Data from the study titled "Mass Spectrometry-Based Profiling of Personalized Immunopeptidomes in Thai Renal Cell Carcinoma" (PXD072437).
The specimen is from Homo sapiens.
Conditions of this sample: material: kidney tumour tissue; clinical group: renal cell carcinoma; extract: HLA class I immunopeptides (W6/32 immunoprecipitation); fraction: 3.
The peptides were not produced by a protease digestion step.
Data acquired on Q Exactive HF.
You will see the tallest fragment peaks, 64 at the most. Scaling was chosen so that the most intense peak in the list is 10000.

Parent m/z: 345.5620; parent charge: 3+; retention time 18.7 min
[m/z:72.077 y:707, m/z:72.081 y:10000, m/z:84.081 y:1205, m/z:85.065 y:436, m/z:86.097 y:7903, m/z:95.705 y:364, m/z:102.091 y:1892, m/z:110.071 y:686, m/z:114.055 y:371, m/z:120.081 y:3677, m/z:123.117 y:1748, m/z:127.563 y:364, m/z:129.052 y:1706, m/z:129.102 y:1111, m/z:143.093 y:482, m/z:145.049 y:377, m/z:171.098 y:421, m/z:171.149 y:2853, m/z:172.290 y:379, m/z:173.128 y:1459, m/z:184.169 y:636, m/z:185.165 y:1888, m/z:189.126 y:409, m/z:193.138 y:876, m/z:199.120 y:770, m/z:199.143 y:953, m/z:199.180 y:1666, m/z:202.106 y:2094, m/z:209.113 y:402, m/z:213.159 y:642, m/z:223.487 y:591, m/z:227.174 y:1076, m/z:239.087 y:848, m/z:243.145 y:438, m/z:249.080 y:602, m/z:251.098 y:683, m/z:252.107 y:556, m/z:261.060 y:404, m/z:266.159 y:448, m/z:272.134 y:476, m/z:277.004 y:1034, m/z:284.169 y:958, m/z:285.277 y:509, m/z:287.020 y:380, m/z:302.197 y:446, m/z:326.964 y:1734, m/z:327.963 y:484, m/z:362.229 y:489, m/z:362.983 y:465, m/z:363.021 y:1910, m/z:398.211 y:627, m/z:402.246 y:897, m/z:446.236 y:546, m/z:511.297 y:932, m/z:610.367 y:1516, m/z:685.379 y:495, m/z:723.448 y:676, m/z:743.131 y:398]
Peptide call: VVLLVINHK
Estimated probability: 0.99
Molecular formula: C49H87N13O11; Intensity explained: 44%; Organism: Homo sapiens; Order not shown by the fragments: H8-K9
Explained peaks: 284.169: y(2); 398.211: y(3); 511.297: y(4); 610.367: y(5); 723.448: y(6); 362.229: y(6)²⁺; 199.143: b(2); 129.102: y(1)-H2O; 266.159: y(2)-H2O; 171.149: a(2); 72.081: imm(V); 84.081: imm(K-NH3); 86.097: imm(L/I); 110.071: imm(H)